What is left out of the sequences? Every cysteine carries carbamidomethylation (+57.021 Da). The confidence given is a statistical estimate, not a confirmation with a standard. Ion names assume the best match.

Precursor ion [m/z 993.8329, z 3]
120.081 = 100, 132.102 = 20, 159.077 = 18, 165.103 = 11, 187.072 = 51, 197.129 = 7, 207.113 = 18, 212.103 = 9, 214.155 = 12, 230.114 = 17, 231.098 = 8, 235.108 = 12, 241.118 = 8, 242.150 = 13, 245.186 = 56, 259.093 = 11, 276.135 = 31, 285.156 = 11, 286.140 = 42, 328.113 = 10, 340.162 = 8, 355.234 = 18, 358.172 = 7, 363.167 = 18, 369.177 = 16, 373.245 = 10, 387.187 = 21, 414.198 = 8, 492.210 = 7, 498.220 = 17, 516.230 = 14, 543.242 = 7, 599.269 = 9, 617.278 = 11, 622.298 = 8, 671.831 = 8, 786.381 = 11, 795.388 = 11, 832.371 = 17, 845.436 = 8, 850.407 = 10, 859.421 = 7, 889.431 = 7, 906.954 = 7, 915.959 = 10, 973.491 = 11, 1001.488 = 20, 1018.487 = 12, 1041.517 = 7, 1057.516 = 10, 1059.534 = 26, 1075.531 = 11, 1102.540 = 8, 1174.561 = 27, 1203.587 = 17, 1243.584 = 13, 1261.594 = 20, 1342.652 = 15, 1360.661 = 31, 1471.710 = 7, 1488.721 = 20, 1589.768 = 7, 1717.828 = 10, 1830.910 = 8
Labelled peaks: y1 = 132.102; y2 = 245.186; y3 = 373.245; b2 = 187.072; b3 = 286.140; b4 = 387.187; b5 = 516.230; b6 = 617.278; b8 = 832.371; b10 = 1059.534; b11 = 1174.561; b12 = 1261.594; b13 = 1360.661; b14 = 1488.721; b15 = 1589.768; b15 2+ = 795.388; b16 = 1717.828; b16 2+ = 859.421; b17 = 1830.910; b17 2+ = 915.959; b19 2+ = 1001.488; y3-H2O = 355.234; b4-H2O = 369.177; b5-H2O = 498.220; b6-H2O = 599.269; b10-H2O = 1041.517; b12-H2O = 1243.584; b12-H2O 2+ = 622.298; b13-H2O = 1342.652; b13-H2O 2+ = 671.831; b15-H2O 2+ = 786.381; b16-H2O 2+ = 850.407; b17-H2O 2+ = 906.954; a2 = 159.077; internal-SF-CO = 207.113; internal-QT-H2O = 212.103; internal-QL-CO = 214.155; internal-QT = 230.114; internal-TE = 231.098; internal-SF = 235.108; internal-QL = 242.150; internal-EE = 259.093; internal-FQ = 276.135; internal-LNG = 285.156; internal-QTQ-H2O = 340.162; internal-QTQ = 358.172; internal-SFQ = 363.167; internal-NGLE = 414.198; internal-ESFQ = 492.210; imm F = 120.081
Possible sequences: {"DAVTETNTKVDSVQTQLNGLEESFQLL": "99%"}
Modifications: none
Elemental formula: C127H207N33O49
Mass error: +1.6 ppm
Share of listed intensity explained: 87%
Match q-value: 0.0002

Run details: Proteins were subjected to digestion with Asp-N. Instrument: Orbitrap Exploris 480; fragmentation: HCD.